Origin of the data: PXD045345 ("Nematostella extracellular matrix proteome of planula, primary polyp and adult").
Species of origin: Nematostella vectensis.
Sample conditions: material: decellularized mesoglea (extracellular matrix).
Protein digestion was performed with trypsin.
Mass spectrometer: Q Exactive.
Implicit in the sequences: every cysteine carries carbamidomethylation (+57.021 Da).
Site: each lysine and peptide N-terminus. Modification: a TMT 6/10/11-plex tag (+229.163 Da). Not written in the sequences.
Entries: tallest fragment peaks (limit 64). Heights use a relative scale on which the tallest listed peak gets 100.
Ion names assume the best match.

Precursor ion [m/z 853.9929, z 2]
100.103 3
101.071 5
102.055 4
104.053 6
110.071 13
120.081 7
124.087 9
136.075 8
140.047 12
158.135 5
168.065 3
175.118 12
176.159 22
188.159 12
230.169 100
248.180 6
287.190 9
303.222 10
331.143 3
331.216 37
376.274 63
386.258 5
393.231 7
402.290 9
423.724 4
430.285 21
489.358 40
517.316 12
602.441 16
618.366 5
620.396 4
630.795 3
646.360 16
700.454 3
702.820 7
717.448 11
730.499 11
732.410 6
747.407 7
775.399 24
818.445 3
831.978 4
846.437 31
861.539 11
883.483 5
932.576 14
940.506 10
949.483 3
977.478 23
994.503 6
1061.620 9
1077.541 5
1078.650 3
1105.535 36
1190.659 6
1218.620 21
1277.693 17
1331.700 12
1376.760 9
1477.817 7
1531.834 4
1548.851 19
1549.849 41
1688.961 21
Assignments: imm Q (101.071); imm E (102.055); imm M (104.053); whole tag (230.169); a1 (303.222); internal AMQ (331.143); b1 (331.216); y1 (376.274); a2 (402.290); b2 (430.285); y2 (489.358); b3 (517.316); y3 (602.441); a4 (618.366); b4 (646.360); y4 (730.499); a5 (747.407); b5 (775.399); a6 (818.445); b6 (846.437); y5 (861.539); y6 (932.576); a7 (949.483); b7 (977.478); y7 (1061.620); a8 (1077.541); b8 (1105.535); y8 (1190.659); b9 (1218.620); y9 (1277.693); b10 (1331.700); y10 (1376.760)
Call: TVSEEAMQILK (very strong, 99%)
PTMs: only the fixed ones
Precursor mass error: +1.3 ppm
Observed mass: 1705.971 Da
Residues whose order the peaks leave open: none